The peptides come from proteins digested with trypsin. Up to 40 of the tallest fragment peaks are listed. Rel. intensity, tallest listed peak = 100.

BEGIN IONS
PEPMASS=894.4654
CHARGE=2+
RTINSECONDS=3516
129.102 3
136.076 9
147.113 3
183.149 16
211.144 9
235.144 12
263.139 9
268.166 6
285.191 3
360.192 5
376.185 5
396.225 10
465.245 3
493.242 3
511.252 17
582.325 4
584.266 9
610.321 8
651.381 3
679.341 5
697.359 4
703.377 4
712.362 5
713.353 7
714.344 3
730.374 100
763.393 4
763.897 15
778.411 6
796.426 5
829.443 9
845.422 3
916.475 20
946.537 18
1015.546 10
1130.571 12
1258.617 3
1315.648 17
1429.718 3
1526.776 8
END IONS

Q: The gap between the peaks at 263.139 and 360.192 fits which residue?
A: With a residue mass of 97.053, proline (P) matches the gap of 97.053.

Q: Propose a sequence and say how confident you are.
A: VYPLGQDVSVPGSLNDK
Match confidence: 99%

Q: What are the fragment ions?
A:
* 129.102 = y1-H2O+
* 136.076 = imm(Y)
* 147.113 = y1+
* 183.149 = int. PL-CO
* 211.144 = int. PL
* 235.144 = a2+
* 263.139 = b2+
* 268.166 = int. PLG
* 360.192 = b3+
* 376.185 = y3+
* 396.225 = int. PLGQ
* 511.252 = int. PLGQD
* 584.266 = int. PGSLND
* 610.321 = int. PLGQDV
* 712.362 = y7-H2O+
* 713.353 = y7-NH3+
* 730.374 = y7+
* 763.393 = y15++
* 829.443 = y8+
* 916.475 = y9+
* 1015.546 = y10+
* 1130.571 = y11+
* 1258.617 = y12+
* 1315.648 = y13+
* 1526.776 = b15+